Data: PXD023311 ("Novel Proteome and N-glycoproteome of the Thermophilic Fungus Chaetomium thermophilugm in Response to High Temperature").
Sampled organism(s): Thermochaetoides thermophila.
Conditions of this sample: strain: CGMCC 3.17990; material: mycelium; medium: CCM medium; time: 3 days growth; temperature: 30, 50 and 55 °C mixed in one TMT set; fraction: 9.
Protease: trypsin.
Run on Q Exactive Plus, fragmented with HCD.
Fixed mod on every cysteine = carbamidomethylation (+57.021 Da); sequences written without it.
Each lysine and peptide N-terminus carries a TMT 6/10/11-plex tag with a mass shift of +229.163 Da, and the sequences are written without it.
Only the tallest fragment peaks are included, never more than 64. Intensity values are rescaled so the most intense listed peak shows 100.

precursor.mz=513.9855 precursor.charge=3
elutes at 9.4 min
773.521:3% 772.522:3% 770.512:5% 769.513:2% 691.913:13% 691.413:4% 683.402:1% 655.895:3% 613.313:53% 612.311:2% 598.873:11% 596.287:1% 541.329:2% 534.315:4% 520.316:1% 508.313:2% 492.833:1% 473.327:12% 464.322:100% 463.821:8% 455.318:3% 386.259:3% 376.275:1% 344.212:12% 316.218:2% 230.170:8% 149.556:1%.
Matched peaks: y1 +K = 376.275 | y2 +P = 473.327 | y4^2 +PK = 464.322 | y7^2 +PGD = 598.873 | b1 +N = 344.212 | b4 +PGD = 613.313 | b6^2 +PK = 534.315 | y2-H2O = 455.318 | b4-NH3 = 596.287 | a1 = 316.218 | p-NH3^3 = 508.313 | tag ion = 230.170
Leading candidate: NPGDPKPK - 0.99
Formula: C61[13C]12H121N14[15N]3O18
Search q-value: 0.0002
Residues the ladder does not order: P2-D4, P5-K6